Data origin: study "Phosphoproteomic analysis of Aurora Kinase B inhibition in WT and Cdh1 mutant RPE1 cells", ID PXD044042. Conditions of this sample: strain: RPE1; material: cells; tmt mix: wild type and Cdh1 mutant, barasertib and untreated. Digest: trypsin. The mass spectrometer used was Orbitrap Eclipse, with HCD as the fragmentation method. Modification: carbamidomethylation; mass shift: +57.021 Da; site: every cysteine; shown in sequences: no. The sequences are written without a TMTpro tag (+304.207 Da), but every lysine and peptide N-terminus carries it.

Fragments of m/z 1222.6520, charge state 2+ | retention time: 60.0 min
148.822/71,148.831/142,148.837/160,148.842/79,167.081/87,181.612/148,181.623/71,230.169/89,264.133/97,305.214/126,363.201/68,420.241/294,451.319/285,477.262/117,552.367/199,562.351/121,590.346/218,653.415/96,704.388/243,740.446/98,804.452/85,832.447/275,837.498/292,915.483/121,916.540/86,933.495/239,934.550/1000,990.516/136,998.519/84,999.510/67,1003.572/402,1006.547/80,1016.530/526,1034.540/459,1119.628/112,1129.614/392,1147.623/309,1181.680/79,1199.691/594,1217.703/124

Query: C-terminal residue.
Lysine, written K.

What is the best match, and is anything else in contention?
DGLNQTTIPVS[+79.9663]PPSTTK
Certainty: 99%
Next best: none in contention

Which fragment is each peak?
tag ion 305.214, b1 420.241, y1 451.319, b2 477.262, y2 552.367, a3 562.351, b3 590.346, y3 653.415, b4 704.388, y4 740.446, a5 804.452, b5 832.447, y5 837.498, b6-18 915.483, y6-18 916.540, b6 933.495, y6 934.550, y7-98 1003.572, a7 1006.547, b7-18 1016.530, b7 1034.540, a8 1119.628, b8-18 1129.614, b8 1147.623, y9-98 1199.691

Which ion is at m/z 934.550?
mz=934.550; ion=y6; description=the last 6 residues (PPSTTK), charge 1+

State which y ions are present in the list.
y1, y2, y3, y4, y5 and y6.

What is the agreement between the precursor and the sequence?
m/z (calc) = 1222.6501; error = +1.5 ppm.

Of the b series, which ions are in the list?
b1, b2, b3, b4, b5, b6, b7 and b8.